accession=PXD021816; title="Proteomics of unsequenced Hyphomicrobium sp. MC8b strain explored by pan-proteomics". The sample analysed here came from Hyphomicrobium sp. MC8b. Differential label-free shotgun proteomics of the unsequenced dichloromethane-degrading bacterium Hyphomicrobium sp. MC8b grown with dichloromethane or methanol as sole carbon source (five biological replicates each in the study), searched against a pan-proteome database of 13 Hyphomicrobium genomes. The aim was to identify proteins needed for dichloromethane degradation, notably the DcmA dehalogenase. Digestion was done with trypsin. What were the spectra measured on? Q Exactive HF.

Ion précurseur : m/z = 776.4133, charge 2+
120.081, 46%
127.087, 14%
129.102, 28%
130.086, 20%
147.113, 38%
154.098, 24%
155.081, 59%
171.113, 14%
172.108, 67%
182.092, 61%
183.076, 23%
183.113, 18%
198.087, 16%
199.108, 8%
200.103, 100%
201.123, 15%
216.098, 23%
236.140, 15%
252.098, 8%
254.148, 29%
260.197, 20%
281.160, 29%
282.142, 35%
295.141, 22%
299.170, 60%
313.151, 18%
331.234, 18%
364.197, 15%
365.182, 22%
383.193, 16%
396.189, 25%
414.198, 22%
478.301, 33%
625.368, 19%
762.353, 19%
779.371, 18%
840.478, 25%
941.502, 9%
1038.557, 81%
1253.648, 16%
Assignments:
147.11  y1
260.20  y2
331.23  y3
478.30  y4
625.37  y5
941.50  y8
1038.56  y9
1253.65  y11
200.10  b2
299.17  b3
129.10  y1-H2O
130.09  y1-NH3
182.09  b2-H2O
183.08  b2-NH3
281.16  b3-H2O
282.14  b3-NH3
383.19  b4-NH3
172.11  a2
171.11  AV internal
183.11  VT-H2O internal
198.09  TN-H2O internal
199.11  PT internal
201.12  VT internal
216.10  TN internal
295.14  FF internal
313.15  TNP internal
396.19  TFF internal
414.20  TNPT internal
120.08  imm(F)
Best hit: QAVTNPTNTFFAIK
Confidence: 99%
Modified residues: none | Monoisotopic mass: 1550.8093 Da | Mass error: +1.8 ppm | Backbone bonds with an ion: 9 of 13 | Precursor neutral mass: 1550.812 Da